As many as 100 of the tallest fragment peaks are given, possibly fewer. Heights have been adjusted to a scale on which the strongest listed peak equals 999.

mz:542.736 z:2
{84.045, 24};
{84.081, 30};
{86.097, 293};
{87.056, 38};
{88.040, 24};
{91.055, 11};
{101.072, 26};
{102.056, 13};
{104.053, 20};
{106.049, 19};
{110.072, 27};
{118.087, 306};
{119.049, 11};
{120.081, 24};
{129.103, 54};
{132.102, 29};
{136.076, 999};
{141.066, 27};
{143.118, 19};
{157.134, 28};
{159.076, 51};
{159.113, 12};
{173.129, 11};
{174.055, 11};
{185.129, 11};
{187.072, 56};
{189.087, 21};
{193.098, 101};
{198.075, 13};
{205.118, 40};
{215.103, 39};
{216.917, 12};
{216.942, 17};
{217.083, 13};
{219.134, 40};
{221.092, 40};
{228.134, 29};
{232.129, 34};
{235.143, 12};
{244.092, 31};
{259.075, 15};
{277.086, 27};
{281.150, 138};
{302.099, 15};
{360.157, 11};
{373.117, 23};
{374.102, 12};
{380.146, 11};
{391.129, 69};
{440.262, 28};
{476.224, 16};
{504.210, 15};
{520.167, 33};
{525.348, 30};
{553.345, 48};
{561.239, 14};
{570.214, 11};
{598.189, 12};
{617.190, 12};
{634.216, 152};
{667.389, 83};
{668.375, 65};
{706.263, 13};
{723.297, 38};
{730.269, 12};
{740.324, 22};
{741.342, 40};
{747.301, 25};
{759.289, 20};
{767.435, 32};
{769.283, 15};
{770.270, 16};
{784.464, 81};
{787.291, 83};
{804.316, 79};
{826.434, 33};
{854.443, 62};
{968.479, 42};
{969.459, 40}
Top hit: NEM(+15.99)ENLGYV 99%
Modifications: oxidation on M3
Molecular formula: C45H69N11O18S
Calculated mass: 1083.4543 Da
Bonds covered: 7 of 8
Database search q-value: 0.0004
Residues whose order the peaks leave open: N1-E2
Fragment assignments:
* 136.08 = imm(Y)
* 118.09 = y1
* 86.10 = imm(L/I)
* 634.22 = b5
* 281.15 = y2
* 193.10 = internal-GY-CO
* 787.29 = b7-NH3
* 804.32 = b7
* 391.13 = b3
* 221.09 = internal-GY
* 87.06 = a1
* 520.17 = b4
* 244.09 = b2
* 228.13 = internal-NL
* 277.09 = internal-EM(+15.99)
* 747.30 = b6
* 84.05 = imm(E-H2O)
* 373.12 = b3-H2O
* 740.32 = b7-CH4SO
* 104.05 = imm(M)
* 504.21 = internal-M(+15.99)ENL
* 259.08 = internal-EM(+15.99)-H2O
* 102.06 = imm(E)
* 730.27 = b6-NH3
* 374.10 = b3-NH3
* 617.19 = b5-NH3
* 570.21 = b5-CH4SO
Probably co-isolated: GEDPRVSINV (2+, m/z 543.28): b2 187.07, y2 232.13, b3 302.10, y7 784.46, b8 854.44, b9 968.48

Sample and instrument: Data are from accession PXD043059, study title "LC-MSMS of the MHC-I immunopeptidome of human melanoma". Organism(s): Homo sapiens. Sample conditions: extract: MHC class I immunoprecipitated peptides. There was no protease digestion in this experiment. MS used: orbitrap.